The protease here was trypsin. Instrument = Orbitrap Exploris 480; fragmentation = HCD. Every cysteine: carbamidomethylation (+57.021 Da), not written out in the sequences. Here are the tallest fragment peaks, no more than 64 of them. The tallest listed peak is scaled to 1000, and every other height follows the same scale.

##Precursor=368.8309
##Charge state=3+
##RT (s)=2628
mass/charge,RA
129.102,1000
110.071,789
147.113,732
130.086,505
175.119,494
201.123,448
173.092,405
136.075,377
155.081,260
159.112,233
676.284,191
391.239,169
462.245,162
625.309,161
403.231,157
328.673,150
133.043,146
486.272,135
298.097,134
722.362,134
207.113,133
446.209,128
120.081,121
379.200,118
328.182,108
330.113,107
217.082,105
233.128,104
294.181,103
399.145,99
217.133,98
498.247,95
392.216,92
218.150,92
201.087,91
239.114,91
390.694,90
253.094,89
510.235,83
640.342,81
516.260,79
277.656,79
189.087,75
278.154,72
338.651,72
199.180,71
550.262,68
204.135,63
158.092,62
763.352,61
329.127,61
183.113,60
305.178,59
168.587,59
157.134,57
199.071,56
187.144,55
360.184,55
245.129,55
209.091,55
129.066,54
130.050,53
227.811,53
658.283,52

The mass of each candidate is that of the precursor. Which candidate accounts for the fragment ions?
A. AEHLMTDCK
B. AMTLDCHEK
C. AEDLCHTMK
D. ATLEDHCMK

C fits best. Matched b and y ions per candidate: 2 for A, 2 for B, 7 for C and 3 for D.

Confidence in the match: near certain
Annotated peaks: y1 +K 147.113; y2 +M 278.154; y3 +T 379.200; y4 +H 516.260; y5 +C 676.284; y5²⁺ 338.651; b2 +AE 201.087; y1-H2O 129.102; y1-NH3 130.086; y4-H2O 498.247; y5-H2O 658.283; a2 173.092; CHT internal 399.145; imm(H) 110.071; imm(C(cam)) 133.043